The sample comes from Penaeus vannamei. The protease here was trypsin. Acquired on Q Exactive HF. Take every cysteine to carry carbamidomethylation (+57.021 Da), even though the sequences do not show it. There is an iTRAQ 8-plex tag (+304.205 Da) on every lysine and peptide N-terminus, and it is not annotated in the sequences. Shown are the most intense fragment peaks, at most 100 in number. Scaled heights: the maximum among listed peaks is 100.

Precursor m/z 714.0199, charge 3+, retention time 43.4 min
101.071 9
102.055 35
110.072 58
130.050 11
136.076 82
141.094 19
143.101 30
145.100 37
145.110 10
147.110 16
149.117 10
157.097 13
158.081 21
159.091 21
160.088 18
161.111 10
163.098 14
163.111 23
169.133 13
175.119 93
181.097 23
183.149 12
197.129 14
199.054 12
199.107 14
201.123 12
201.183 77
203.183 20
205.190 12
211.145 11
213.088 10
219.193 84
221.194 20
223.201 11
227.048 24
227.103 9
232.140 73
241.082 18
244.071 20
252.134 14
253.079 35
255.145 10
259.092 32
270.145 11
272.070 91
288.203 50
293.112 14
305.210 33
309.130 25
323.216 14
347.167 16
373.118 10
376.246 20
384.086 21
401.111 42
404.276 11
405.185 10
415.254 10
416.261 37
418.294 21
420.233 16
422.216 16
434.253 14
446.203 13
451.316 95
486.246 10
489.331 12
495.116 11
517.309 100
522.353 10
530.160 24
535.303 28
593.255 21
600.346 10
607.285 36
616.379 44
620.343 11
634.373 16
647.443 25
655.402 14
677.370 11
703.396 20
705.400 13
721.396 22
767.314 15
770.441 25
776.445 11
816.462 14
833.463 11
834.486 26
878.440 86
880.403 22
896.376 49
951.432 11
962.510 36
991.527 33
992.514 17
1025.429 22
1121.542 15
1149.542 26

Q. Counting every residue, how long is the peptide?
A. Length: 16 residues.

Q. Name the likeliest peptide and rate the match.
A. TEVEDIPTALCPYN(+0.98)GR [0.99]

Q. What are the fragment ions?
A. 102.055 (Imm-E); 136.076 (Imm-Y); 175.119 (y1); 232.140 (y2); 252.134 (int. PTA-H2O); 270.145 (int. PTA); 347.167 (y3); 535.303 (b2); 607.285 (y5); 634.373 (b3); 767.314 (y6); 878.440 (b5); 880.403 (y7); 951.432 (y8); 991.527 (b6); 1149.542 (y10)

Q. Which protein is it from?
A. Splicing factor 3B subunit 3 (C7M84_002322, A0A3R7PPX7), residues 299 to 314.

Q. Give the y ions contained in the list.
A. y1, y2, y3, y5, y6, y7, y8 and y10.

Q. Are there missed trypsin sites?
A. There are none.

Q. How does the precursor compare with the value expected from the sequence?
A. -3.8 ppm, based on a calculated m/z of 714.0226.